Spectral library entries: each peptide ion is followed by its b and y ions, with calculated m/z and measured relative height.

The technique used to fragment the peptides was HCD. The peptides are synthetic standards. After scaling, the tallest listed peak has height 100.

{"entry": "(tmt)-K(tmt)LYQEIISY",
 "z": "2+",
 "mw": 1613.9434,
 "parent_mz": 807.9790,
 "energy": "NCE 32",
 "masses": [182.081,269.113,496.321,560.842,587.428,617.384,673.926,700.512,717.442,863.576,991.634,1120.677,1233.761,1346.845],
 "heights": [2,6,7,100,3,99,57,2,23,3,3,12,9,3],
 "ion": ["y1","y2","b4++","b5++","b1","b6++","b7++","b2","b8++","b3","b4","b5","b6","b7"]}

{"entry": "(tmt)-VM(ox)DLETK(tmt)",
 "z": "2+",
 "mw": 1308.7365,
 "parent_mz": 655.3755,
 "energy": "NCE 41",
 "masses": [329.239,376.276,476.274,477.323,591.301,606.366,704.385,719.450,833.428,834.477,934.475,981.512],
 "heights": [86,74,5,93,20,42,5,100,8,36,4,1],
 "ion": ["b1","y1","b2","y2","b3","y3","b4","y4","b5","y5","b6","y6"]}

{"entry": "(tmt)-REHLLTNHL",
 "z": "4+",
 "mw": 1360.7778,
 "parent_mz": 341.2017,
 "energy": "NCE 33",
 "masses": [132.102,193.639,218.129,258.161,269.161,326.690,383.232,386.271,439.774,484.251,490.298,515.314,547.319,597.336,652.373],
 "heights": [3,4,5,27,24,100,21,3,8,8,3,9,4,2,6],
 "ion": ["y1","b1++","b3+++","b2++","y2","b3++","b4++","b1","b5++","y4","b6++","b2","b7++","y5","b3"]}

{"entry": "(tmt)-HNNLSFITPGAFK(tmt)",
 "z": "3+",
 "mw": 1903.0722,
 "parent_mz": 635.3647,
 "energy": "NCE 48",
 "masses": [184.118,241.140,298.161,354.703,367.229,374.731,376.276,398.219,481.272,523.344,594.381,595.315,651.403,691.375,708.399,748.456,795.431,849.503,942.500],
 "heights": [5,29,100,11,51,3,50,7,30,27,12,41,30,1,13,18,13,1,3],
 "ion": ["b1++","b2++","b3++","b4++","b1","y5++","y1","b5++","b2","y2","y3","b3","y4","b11++","b4","y5","b5","y6","b6"]}

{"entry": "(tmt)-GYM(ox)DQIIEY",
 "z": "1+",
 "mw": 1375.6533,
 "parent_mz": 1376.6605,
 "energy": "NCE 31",
 "masses": [287.192,450.255,597.290,665.350,712.317,840.376,953.460,1066.544,1195.587],
 "heights": [16,42,12,12,86,100,84,49,37],
 "ion": ["b1","b2","b3","y5","b4","b5","b6","b7","b8"]}